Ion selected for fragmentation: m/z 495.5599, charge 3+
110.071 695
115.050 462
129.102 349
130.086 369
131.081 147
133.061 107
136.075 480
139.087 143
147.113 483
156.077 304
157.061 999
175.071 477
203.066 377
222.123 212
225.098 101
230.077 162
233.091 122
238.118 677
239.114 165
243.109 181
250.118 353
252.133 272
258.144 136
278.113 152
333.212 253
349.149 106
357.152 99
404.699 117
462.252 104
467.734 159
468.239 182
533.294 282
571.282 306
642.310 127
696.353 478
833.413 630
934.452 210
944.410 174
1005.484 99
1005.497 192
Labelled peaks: 147.113 = y1 | 333.212 = y3 | 462.252 = y4 | 533.294 = y5 | 696.353 = y6 | 833.413 = y7 | 934.452 = y8 | 467.734 = y8^2+ | 1005.497 = y9 | 203.066 = b2 | 129.102 = y1-H2O | 130.086 = y1-NH3 | 258.144 = y5-H2O^2+ | 175.071 = a2 | 230.077 = internal DN | 239.114 = internal TH | 250.118 = internal NY-CO | 278.113 = internal NY | 349.149 = internal NYA | 110.071 = immonium H | 136.075 = immonium Y | 468.239 = y8^2+ iso1
Assignment: SDNYATHYAESVK [0.99]
Mods: none; Formula: C64H93N17O24; Mass error: -0.0 ppm; Precursor neutral mass: 1483.658 Da; Stretches of unproven order: S1-D2, N3-Y4, S11-V12

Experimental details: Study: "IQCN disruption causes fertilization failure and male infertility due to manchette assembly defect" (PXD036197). Sample: Mus musculus. Sample details: strain: C57BL/6J; material: testis; time: 8 weeks of age; extract: calmodulin immunoprecipitation eluate. Protein cleavage by trypsin. Recorded on Q Exactive HF. The software merged each recognised isotope cluster into one peak at charge 1.